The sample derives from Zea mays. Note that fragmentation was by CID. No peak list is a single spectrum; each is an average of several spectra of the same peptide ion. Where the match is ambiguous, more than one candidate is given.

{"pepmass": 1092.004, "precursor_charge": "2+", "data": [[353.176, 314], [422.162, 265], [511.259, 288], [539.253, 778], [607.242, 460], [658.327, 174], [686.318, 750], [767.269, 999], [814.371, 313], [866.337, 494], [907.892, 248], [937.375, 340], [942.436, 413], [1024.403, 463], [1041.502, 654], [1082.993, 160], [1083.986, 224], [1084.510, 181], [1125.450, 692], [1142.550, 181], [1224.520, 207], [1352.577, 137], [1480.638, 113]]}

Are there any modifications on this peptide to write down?
Yes, the peptide has carbamidomethylation on C13 and carbamidomethylation on C17.

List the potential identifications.
QLQWFQQVTSAVC(+57.02)GQDC(+57.02)K (prob. 99%)

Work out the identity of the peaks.
b3-NH3	353.176
y3	422.162
b4-NH3	539.253
y5	607.242
b5-NH3	686.318
y6	767.269
y7	866.337
y8	937.375
b7-NH3	942.436
y9	1024.403
b8-NH3	1041.502
precursor-H2O^2+	1082.993
y10	1125.450
b9-NH3	1142.550
y11	1224.520
y12	1352.577
y13	1480.638

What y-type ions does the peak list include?
y3, y5, y6, y7, y8, y9, y10, y11, y12 and y13.

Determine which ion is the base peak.
For m/z 767.269, the assignment is y6: the last 6 residues (CGQDCK), charge 1+.

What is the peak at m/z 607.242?
m/z 607.242 is identified as y5, representing the last 5 residues (GQDCK), charge 1+.